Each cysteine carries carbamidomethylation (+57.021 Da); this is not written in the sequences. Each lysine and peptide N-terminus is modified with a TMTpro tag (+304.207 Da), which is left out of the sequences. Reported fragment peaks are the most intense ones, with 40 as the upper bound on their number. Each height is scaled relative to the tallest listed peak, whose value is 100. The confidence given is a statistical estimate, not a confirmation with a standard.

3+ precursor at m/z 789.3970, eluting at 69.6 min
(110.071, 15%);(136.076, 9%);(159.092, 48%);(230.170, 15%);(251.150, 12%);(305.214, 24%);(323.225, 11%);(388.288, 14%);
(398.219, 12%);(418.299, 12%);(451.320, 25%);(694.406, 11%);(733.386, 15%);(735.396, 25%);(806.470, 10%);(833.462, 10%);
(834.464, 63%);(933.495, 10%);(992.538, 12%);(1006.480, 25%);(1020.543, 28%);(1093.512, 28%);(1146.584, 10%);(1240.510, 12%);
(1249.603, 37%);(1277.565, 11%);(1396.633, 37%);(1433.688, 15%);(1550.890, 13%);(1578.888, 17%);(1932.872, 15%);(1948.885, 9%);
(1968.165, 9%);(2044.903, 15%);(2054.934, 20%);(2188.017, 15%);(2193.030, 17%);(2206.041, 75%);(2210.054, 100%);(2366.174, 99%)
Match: IQNTGDYYDLYGGEK with a sodium ion in place of a proton (+21.982 Da) (unlocalised)
Est. probability: 40%
Lower-ranked matches: none in contention
Measured neutral mass: 2365.169 Da
Peaks accounted for:
2366.174  parent
1396.633  b9
451.320  y1
305.214  tag ion
1433.688  y9
418.299  b1
694.406  y4
933.495  b6
1948.885  y14
136.076  imm. Y

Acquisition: Species sampled: Rattus norvegicus. The proteins were cleaved with trypsin. MS/MS acquired on Q Exactive HF.